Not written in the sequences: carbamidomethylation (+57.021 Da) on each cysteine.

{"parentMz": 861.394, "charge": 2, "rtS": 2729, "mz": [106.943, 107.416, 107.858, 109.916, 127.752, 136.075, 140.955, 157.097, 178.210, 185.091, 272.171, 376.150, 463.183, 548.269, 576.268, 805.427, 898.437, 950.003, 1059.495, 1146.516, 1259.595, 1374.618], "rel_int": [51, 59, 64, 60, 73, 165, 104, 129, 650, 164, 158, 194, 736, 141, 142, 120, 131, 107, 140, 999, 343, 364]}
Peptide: SPYDISNTDYFFPR
Certainty: 90%
Next best: n/a
Chemical formula: C80H108N18O25; Cleavages seen: 6 of 13; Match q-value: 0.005; Neutral mass: 1720.773 Da; Order not shown by the fragments: S1-P2, N7-F12, P13-R14
Peaks accounted for:
mz,ion
136.075,Imm-Y
157.097,a2
185.091,b2
272.171,y2
376.150,internal PYD
463.183,b4
548.269,a5
576.268,b5
1059.495,y8
1146.516,y9
1259.595,y10
1374.618,y11

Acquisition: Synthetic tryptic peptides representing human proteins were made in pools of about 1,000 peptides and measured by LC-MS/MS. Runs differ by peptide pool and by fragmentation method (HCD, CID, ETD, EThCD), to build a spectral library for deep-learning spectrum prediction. Conditions of this sample: run type: standard; material: synthetic tryptic peptide pool. The instrument in this experiment was Orbitrap Fusion ETD; ions were fragmented by HCD. Sample: chemically synthesised peptides.